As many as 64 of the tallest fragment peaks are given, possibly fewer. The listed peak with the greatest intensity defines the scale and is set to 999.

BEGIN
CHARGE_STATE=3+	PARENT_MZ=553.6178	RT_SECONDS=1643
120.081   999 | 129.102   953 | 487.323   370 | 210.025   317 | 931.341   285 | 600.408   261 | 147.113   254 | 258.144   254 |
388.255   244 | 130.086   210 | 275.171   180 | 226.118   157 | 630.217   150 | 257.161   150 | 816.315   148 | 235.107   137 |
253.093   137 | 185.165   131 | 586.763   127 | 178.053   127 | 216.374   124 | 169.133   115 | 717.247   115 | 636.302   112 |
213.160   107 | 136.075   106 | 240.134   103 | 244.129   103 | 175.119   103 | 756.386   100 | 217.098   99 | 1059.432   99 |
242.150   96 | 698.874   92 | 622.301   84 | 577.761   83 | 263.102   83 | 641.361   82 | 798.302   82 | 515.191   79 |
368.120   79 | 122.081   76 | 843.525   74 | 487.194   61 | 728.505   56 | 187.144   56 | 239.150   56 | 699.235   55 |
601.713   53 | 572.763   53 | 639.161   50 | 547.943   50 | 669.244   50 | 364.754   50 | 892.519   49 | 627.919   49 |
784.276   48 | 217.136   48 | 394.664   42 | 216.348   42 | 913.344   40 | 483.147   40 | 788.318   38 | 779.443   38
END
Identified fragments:
* 147.11 = y1 +K
* 275.17 = y2 +Q
* 388.26 = y3 +I
* 487.32 = y4 +V
* 600.41 = y5 +I
* 728.51 = y6 +K
* 364.75 = y6^2
* 843.53 = y7 +D
* 641.36 = y11^2
* 698.87 = y12^2 +D
* 756.39 = y13^2 +D
* 263.10 = b2 +FD
* 515.19 = b4 +DH
* 630.22 = b5 +D
* 717.25 = b6 +S
* 816.32 = b7 +V
* 931.34 = b8 +D
* 1059.43 = b9 +K
* 586.76 = b10^2 +I
* 636.30 = b11^2 +V
* 129.10 = y1-H2O
* 130.09 = y1-NH3
* 257.16 = y2-H2O
* 258.14 = y2-NH3
* 699.24 = b6-H2O
* 798.30 = b7-H2O
* 577.76 = b10-H2O^2
* 235.11 = a2
* 487.19 = a4
* 788.32 = a7
* 547.94 = precursor-NH3^3
* 185.17 = internal IV-CO
* 213.16 = internal IV
* 242.15 = internal IQ
* 244.13 = internal DK
* 253.09 = internal DH
* 368.12 = internal DDH
* 483.15 = internal DDHD
* 120.08 = F immonium
Likeliest peptide: FDDHDSVDKIVIQK (confidence 99%)
Monoisotopic mass: 1657.8312 Da | Mass error: +0.3 ppm | Bond coverage: 13 of 13 | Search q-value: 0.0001 | Measured neutral mass: 1657.832 Da

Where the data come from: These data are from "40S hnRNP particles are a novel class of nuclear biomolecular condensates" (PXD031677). This one is from Homo sapiens. Cleavage enzyme: trypsin.